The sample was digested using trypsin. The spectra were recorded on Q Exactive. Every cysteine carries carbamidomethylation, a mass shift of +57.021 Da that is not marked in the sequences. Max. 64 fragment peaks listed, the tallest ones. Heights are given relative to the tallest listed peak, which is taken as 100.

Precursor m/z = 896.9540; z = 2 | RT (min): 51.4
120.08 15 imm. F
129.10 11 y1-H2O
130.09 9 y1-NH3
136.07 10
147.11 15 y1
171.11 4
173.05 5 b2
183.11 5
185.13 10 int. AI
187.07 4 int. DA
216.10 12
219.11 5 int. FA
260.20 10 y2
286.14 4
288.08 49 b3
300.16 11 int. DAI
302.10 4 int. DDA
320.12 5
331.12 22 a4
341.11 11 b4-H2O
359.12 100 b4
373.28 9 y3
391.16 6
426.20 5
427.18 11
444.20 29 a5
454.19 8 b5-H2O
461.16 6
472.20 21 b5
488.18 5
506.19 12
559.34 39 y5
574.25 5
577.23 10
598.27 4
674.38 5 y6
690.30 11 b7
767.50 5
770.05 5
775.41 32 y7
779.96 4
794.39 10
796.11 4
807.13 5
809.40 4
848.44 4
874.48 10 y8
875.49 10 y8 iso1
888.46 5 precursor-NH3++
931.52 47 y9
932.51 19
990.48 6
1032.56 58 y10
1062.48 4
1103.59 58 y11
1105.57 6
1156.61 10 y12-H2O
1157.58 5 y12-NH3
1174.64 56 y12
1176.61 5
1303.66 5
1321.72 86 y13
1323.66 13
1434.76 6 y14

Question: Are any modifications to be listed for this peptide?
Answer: No, there is none to report.

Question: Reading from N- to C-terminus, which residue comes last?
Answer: Lysine [K].

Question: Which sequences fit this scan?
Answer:
1) GDDAIFAATGVTDGELLK (0.99)